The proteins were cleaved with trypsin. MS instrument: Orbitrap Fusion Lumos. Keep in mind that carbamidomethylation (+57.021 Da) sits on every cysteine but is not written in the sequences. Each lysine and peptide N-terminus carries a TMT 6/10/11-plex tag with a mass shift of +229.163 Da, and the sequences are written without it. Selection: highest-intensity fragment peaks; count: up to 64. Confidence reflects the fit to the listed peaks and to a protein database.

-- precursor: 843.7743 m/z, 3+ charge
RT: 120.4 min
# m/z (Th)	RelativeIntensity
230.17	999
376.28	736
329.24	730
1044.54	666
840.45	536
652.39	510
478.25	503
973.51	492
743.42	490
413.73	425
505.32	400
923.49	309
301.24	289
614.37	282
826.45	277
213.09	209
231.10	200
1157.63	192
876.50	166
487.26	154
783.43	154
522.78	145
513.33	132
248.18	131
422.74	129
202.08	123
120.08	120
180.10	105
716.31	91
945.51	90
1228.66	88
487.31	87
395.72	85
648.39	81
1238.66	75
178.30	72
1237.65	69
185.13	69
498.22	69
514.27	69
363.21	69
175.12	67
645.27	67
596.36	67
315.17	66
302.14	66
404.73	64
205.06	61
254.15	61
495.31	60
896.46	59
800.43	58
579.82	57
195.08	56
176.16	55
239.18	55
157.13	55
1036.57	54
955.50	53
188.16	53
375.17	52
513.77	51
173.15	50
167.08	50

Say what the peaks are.
376.28 = y_1, 505.32 = y_2, 652.39 = y_3, 783.43 = y_4, 840.45 = y_5, 329.24 = b_1, 513.33 = b_3, 614.37 = b_4, 743.42 = b_5, 973.51 = b_7, 1044.54 = b_8, 1157.63 = b_9, 1228.66 = b_10, 487.31 = y_2-H2O, 923.49 = y_6-CH4SO, 1036.57 = y_7-CH4SO, 1237.65 = y_9-CH4SO, 495.31 = b_3-H2O, 596.36 = b_4-H2O, 826.45 = b_6-H2O, 955.50 = b_7-H2O, 301.24 = a_1, 945.51 = a_7, 157.13 = AL-CO internal, 185.13 = AL internal, 202.08 = SN internal, 205.06 = M[Oxidation]G internal, 213.09 = TE-H2O internal, 231.10 = TE internal, 302.14 = TEA internal, 315.17 = SNL internal, 375.17 = NLM[Oxidation] internal, 645.27 = PSTETE internal, 120.08 = immonium F, 230.17 = tag ion, 1238.66 = y_9-CH4SO isotope

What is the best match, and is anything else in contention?
* VPSTETEALASNLM[Oxidation]GMFEK [confident, 99%]

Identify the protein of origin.
Rab GDP dissociation inhibitor alpha (Gdi1, P50396), residues 119 to 137.

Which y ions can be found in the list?
y1, y2, y3, y4 and y5.

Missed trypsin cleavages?
None were missed.